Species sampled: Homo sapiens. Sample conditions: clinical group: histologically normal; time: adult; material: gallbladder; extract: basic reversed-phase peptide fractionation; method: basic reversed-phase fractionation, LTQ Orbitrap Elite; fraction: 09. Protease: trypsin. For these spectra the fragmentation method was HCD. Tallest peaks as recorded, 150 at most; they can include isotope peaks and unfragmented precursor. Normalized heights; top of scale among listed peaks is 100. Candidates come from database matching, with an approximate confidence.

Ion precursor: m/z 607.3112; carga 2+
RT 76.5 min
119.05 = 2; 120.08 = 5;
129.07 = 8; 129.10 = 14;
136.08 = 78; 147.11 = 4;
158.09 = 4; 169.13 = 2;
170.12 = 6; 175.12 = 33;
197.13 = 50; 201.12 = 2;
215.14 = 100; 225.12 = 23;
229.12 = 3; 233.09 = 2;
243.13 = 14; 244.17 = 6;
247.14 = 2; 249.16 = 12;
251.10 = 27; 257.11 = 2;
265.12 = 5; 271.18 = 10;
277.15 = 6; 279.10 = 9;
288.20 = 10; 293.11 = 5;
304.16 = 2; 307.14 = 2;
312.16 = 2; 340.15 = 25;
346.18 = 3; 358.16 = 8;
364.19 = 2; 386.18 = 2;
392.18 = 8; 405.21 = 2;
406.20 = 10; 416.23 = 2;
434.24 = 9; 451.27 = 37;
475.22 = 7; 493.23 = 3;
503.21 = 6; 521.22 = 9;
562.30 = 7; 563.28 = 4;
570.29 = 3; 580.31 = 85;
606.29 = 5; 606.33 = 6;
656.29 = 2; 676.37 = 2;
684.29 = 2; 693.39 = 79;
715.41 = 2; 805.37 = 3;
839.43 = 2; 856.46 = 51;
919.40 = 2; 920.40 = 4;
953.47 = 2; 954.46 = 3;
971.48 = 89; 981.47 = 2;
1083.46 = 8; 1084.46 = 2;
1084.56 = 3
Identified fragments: 175.12 is y1 | 288.20 is y2 | 451.27 is y3 | 580.31 is y4 | 693.39 is y5 | 856.46 is y6 | 971.48 is y7 | 1084.56 is y8 | 243.13 is b2 | 358.16 is b3 | 521.22 is b4 | 158.09 is y1-17 | 271.18 is y2-17 | 434.24 is y3-17 | 562.30 is y4-18 | 563.28 is y4-17 | 676.37 is y5-17 | 839.43 is y6-17 | 953.47 is y7-18 | 954.46 is y7-17 | 225.12 is b2-18 | 340.15 is b3-18 | 503.21 is b4-18 | 215.14 is a2 | 493.23 is a4 | 201.12 is ID-28 internal | 229.12 is ID internal | 249.16 is YI-28 internal | 251.10 is DY-28 internal | 265.12 is Q[Deamidated]Y-28 internal | 277.15 is YI internal | 279.10 is DY internal | 293.11 is Q[Deamidated]Y internal | 392.18 is IDY internal | 406.20 is YIQ[Deamidated] internal | 136.08 is imm Y
First choice: EIDYIQ[Deamidated]YLR, probability 99%
Modified residues: deamidation on Q6; Chemical formula: C56H84N12O18; Theoretical neutral mass: 1212.6027 Da; Mass error: +4.3 ppm; Bond coverage: 8 of 8; Order taken from the database: none